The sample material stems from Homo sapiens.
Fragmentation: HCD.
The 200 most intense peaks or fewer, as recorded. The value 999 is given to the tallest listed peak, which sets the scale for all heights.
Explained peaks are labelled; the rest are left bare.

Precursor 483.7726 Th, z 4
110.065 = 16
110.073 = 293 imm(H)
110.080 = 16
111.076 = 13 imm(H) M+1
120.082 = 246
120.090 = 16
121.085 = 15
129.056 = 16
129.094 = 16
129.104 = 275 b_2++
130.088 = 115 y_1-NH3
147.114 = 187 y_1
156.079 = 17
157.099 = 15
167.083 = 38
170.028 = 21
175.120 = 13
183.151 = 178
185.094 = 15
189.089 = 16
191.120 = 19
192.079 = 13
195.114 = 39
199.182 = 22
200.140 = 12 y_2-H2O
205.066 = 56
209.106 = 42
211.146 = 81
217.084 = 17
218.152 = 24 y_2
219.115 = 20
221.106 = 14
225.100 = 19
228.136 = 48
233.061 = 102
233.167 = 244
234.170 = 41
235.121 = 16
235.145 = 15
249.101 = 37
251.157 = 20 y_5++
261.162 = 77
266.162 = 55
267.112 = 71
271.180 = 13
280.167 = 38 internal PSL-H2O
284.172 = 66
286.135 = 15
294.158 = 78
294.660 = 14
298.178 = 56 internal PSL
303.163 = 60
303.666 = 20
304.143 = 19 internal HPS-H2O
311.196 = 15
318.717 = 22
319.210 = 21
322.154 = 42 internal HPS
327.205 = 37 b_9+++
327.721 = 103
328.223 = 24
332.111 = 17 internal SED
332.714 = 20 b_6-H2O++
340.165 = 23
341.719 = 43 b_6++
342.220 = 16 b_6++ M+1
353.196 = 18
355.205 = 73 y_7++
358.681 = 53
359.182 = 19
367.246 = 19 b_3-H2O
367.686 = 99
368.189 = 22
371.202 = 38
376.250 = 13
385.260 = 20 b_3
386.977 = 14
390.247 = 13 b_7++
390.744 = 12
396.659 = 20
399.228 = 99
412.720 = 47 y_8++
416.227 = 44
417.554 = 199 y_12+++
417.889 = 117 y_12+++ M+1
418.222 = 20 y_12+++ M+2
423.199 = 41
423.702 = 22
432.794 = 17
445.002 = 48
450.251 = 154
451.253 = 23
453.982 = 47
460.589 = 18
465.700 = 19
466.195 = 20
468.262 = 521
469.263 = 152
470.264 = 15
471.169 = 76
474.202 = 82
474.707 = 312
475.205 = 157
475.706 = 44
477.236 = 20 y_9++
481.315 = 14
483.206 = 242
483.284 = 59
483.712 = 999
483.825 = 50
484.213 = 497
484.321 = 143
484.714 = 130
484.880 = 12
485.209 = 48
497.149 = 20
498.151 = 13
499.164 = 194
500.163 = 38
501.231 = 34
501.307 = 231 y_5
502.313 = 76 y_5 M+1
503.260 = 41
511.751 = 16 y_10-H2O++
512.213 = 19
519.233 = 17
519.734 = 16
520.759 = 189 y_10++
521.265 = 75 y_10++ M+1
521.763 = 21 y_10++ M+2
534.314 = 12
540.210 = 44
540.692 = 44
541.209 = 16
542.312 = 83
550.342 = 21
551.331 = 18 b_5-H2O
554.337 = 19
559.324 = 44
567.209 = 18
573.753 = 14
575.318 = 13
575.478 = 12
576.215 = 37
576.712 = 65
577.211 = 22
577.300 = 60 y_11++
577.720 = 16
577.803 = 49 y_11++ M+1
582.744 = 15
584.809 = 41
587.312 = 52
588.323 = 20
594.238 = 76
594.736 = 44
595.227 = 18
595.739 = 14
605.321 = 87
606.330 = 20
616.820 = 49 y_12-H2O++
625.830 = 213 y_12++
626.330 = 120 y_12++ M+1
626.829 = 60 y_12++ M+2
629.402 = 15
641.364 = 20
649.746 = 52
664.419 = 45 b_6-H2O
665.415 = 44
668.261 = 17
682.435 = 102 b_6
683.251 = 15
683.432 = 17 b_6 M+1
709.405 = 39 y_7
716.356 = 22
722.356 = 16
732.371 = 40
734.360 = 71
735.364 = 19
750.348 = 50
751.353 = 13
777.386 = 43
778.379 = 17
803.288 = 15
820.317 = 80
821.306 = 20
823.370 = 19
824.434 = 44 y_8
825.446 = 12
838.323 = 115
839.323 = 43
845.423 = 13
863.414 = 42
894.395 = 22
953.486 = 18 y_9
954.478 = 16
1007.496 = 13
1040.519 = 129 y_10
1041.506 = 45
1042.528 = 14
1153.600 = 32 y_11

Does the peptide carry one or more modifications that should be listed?
No, nothing to report.

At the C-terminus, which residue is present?
It is lysine (K).

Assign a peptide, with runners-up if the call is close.
KKQPSLPLSEDAHPSVAK
Estimated confidence: near certain
Lower-ranked matches: nothing close

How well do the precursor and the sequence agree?
Error +7.1 ppm vs. calculated m/z 483.7692.

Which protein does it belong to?
BAG family molecular chaperone regulator 5 (BAG5, Q9UL15), residues 168 to 185.

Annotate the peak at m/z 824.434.
The peak at m/z 824.434 belongs to y_8, i.e. the last 8 residues (DAHPSVAK), charge 1+.